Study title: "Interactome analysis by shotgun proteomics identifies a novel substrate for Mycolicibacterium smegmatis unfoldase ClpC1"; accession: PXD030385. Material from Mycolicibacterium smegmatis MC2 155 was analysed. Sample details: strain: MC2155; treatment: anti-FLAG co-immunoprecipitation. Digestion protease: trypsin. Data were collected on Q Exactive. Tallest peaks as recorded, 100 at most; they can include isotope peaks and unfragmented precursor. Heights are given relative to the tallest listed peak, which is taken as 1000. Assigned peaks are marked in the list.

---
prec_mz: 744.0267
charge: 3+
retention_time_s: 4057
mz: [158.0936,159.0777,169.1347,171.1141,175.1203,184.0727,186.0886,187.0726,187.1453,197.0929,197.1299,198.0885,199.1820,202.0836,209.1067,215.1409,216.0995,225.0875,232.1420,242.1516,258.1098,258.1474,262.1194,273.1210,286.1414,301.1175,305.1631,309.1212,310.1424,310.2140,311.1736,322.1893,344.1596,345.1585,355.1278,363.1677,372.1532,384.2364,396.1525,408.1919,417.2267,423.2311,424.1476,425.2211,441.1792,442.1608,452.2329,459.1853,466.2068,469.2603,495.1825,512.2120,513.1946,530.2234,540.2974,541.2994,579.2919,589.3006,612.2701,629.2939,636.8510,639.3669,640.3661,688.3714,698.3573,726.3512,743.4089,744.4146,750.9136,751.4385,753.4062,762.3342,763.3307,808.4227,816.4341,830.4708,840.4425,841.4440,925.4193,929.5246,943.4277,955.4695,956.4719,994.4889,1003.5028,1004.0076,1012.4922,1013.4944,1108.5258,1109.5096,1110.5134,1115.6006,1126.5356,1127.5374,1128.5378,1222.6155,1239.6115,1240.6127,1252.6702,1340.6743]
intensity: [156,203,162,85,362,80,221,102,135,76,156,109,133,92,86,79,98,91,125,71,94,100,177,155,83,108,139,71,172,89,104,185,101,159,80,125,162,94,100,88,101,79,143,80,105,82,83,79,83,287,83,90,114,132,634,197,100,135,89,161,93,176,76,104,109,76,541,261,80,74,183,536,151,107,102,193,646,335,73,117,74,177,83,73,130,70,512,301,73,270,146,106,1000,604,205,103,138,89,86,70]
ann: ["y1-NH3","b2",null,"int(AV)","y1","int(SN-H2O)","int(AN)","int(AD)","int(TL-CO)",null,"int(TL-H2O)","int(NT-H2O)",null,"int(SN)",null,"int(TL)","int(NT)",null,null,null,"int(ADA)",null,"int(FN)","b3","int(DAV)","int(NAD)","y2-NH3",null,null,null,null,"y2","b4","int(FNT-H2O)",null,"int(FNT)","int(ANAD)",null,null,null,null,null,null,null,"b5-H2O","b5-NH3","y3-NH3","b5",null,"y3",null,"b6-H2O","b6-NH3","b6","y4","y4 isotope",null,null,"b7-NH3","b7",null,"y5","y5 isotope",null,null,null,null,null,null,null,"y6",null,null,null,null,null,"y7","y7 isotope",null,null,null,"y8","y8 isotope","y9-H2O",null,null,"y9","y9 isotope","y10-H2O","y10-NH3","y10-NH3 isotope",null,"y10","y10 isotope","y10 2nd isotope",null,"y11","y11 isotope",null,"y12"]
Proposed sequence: SANADAVFNTLNGDSNVAFFR (prob. 99%)
Mods: none; Molecular formula: C97H144N28O33; Calculated mass: 2229.0451 Da; Error: +5.9 ppm; Intensity explained: 65%; Bond coverage: 18 of 20; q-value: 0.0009; Protein: Extracellular ligand-binding receptor (MSMEI_2907, I7G843); Location: 238-258; Order not fixed by the main ion series: S1-A2, F8-N9